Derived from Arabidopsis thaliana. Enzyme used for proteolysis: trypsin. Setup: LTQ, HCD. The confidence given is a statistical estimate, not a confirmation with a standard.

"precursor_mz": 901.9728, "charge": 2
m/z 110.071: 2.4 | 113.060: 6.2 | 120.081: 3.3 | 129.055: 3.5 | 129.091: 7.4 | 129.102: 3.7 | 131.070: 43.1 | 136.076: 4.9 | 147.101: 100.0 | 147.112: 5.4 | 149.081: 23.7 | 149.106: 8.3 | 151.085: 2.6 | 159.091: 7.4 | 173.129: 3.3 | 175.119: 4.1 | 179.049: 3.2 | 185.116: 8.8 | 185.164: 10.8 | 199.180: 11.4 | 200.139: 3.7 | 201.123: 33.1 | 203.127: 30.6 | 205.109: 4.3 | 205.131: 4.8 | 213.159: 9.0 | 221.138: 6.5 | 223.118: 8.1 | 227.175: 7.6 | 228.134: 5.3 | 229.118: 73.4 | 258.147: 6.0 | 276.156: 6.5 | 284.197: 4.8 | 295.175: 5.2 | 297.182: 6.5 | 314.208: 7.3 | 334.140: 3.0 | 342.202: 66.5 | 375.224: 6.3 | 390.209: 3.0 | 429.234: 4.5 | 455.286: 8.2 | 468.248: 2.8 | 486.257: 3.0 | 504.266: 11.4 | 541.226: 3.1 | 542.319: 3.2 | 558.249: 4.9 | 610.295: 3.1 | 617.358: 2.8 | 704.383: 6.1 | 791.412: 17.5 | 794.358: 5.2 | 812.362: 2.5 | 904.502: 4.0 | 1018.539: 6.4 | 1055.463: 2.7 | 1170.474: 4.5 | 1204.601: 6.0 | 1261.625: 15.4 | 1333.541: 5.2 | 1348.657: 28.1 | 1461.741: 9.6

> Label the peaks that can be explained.
| m/z | ion |
|---|---|
| 147.112 | y1 |
| 276.156 | y2 |
| 375.224 | y3 |
| 504.266 | y4 |
| 704.383 | y6 |
| 791.412 | y7 |
| 904.502 | y8 |
| 1018.539 | y9 |
| 1204.601 | y11 |
| 1261.625 | y12 |
| 1348.657 | y13 |
| 1461.741 | y14 |
| 229.118 | b2 |
| 342.202 | b3 |
| 455.286 | b4 |
| 542.319 | b5 |
| 129.102 | y1-H2O |
| 258.147 | y2-H2O |
| 486.257 | y4-H2O |
| 201.123 | a2 |
| 314.208 | a3 |
| 199.180 | internal II-CO |
| 200.139 | internal NI-CO |
| 227.175 | internal II |
| 228.134 | internal NI |
| 429.234 | internal SIEV |

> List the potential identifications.
DIIISGGENISSIEVEK
Probability correct: 99%

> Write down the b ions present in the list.
b2, b3, b4 and b5.

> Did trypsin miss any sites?
Missed cleavages: none.

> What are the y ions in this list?
y1, y2, y3, y4, y6, y7, y8, y9, y11, y12, y13 and y14.